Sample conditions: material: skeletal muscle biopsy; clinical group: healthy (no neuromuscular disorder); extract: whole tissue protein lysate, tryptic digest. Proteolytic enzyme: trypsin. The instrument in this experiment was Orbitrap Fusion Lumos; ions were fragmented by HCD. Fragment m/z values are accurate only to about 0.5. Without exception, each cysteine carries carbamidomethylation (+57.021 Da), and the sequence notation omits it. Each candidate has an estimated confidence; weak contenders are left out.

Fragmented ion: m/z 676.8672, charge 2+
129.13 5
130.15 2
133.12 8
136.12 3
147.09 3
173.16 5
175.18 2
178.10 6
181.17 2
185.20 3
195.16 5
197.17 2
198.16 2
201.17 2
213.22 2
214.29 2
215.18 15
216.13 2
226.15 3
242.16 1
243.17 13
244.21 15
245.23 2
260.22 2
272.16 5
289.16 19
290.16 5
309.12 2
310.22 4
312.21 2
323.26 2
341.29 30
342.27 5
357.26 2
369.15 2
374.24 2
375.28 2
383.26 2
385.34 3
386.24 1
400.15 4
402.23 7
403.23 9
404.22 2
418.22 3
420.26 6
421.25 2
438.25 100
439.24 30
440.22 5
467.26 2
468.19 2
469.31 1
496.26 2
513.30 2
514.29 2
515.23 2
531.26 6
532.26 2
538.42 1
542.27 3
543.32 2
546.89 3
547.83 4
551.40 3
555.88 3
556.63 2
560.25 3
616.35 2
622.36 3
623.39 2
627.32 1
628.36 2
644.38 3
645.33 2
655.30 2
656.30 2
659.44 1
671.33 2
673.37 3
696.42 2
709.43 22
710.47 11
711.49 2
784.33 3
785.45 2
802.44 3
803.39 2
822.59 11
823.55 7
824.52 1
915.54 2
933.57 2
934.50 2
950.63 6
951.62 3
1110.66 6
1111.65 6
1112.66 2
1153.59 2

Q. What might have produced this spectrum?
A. LECQISAIPPPK
How sure: very high, 99%
Other contenders: none found

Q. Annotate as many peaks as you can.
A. y1-H2O (129.13); y1 (147.09); a2 (215.18); b2 (243.17); y2 (244.21); y3 (341.29); b3-H2O (385.34); b3 (403.23); b3 13C (404.22); y4-H2O (420.26); y4 (438.25); y4 13C (439.24); b4-H2O (513.30); b4 (531.26); b4 13C (532.26); y5 (551.40); y10++ (555.88); a5 (616.35); y6 (622.36); b5 (644.38); y7 (709.43); y7 13C (710.47); b7-H2O (784.33); b7 (802.44); b7 13C (803.39); y8 (822.59); y8 13C (823.55); y9-NH3 (933.57); y9-NH3 13C (934.50); y9 (950.63); y9 13C (951.62); y10 (1110.66)

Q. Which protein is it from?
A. Myotilin (MYOT, Q9UBF9), residues 368 to 379.

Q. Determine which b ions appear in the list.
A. b2, b3, b4, b5 and b7.

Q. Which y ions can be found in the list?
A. y1, y2, y3, y4, y5, y6, y7, y8, y9 and y10.